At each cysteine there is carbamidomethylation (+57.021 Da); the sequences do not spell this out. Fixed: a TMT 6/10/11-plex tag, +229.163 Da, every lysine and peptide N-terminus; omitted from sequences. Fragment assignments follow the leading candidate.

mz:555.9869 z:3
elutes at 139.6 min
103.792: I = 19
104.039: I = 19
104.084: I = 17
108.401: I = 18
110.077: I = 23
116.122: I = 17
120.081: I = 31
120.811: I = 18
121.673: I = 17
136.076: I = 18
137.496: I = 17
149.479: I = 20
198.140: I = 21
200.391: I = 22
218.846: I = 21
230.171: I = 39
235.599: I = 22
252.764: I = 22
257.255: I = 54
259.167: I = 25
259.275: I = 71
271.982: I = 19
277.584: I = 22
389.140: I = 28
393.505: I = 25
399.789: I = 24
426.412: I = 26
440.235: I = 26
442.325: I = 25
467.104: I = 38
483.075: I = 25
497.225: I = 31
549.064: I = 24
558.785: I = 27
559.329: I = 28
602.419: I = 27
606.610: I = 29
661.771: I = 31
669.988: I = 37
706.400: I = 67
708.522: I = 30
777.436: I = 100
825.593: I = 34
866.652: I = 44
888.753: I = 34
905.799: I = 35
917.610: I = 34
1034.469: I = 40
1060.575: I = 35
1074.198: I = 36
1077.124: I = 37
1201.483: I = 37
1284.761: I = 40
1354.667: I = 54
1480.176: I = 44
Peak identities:
mz,ion
120.08,imm(F)
230.17,intact tag
559.33,b3
706.40,b4
777.44,b5
Peptide candidates:
#1 VETFALAEEAK (80%)
Observed mass: 1664.939 Da

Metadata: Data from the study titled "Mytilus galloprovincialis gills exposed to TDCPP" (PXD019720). Organism(s): Mytilus galloprovincialis. Experimental condition: run type: fraction series; material: gills; mixed conditions: control, solvent control (acetone) and TDCPP 10 µg/L at 7 and 28 days; extract: high pH reversed-phase peptide fraction; fraction: fraction 4. The proteins were cleaved with trypsin. Tandem mass spectra were obtained on LTQ Orbitrap Elite.